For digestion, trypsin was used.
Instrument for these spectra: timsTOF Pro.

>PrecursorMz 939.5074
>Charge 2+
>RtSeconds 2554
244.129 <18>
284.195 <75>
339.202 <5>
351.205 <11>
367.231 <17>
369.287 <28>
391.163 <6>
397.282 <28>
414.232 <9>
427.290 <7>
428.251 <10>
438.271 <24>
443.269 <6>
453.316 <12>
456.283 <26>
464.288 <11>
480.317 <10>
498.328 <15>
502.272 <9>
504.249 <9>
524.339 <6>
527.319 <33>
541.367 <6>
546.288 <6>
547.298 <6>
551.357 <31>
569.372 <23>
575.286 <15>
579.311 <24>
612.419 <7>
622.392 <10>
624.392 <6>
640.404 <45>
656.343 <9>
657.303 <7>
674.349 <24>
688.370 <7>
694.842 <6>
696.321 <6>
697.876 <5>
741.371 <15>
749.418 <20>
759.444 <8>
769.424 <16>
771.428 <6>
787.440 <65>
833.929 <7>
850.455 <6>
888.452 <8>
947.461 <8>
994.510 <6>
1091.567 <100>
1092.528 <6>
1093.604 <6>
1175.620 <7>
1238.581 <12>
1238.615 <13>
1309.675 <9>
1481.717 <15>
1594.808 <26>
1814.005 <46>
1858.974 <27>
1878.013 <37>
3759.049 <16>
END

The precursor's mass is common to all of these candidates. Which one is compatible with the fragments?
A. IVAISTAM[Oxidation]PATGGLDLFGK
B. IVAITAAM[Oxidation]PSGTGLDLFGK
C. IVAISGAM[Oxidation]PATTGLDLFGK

Answer: B (IVAITAAM[Oxidation]PSGTGLDLFGK).

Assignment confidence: 99%
Peak annotations:
mz,ion
244.129,internal TAA
284.195,b3
351.205,y3
369.287,a4
391.163,internal TAAM[Oxidation]
397.282,b4
464.288,y4
480.317,b5-H2O
498.328,b5
541.367,a6
546.288,y11++
551.357,b6-H2O
569.372,b6
579.311,y5
622.392,b7-H2O
640.404,b7
741.371,y15++
749.418,y7
759.444,a8
769.424,b8-H2O
787.440,b8
850.455,y8
994.510,y10
1091.567,y11
1238.615,y12
1481.717,y15
1594.808,y16
1878.013,precursor